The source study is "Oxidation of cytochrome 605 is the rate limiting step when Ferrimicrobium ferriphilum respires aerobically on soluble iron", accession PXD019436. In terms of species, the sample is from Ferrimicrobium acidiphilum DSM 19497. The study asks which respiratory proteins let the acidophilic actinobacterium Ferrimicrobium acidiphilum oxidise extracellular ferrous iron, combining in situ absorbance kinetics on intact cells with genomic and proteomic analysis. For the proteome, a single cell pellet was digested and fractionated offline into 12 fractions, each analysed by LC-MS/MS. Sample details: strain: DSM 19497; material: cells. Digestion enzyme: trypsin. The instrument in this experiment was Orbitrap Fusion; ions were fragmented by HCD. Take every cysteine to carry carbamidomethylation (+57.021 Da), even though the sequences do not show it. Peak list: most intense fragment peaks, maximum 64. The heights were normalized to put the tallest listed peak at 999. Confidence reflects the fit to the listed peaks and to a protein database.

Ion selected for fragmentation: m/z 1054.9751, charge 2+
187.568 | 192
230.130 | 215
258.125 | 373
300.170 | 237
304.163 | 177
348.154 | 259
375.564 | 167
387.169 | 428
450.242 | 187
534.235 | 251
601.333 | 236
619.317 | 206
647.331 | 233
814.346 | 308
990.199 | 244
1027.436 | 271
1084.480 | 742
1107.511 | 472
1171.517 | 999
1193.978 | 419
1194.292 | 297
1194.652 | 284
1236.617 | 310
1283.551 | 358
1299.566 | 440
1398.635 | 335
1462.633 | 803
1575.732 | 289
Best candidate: WAEFLYQSGGGVM(+15.99)NSTMSK, 0.55; else WAEFLYQSGGGVMNSTM(+15.99)SK, 0.40
Positional isomers that this scan does not fully resolve.
Protein: Multiple sugar-binding protein (msmE, A0A0D8FU92)
Location: 171-189
Organism: Ferrimicrobium acidiphilum
Precursor neutral mass: 2107.936 Da
Fragment annotation, taking the likeliest candidate: 1171.52: y_12; 1462.63: y_14; 1084.48: y_11; 1107.51: y_12-CH4SO; 1299.57: y_13; 387.17: b_3; 258.13: b_2; 1398.64: y_14-CH4SO; 814.35: y_7; 1575.73: y_15; 1027.44: y_10; 348.15: y_3-NH3; 534.24: b_4; 647.33: b_5; 230.13: a_2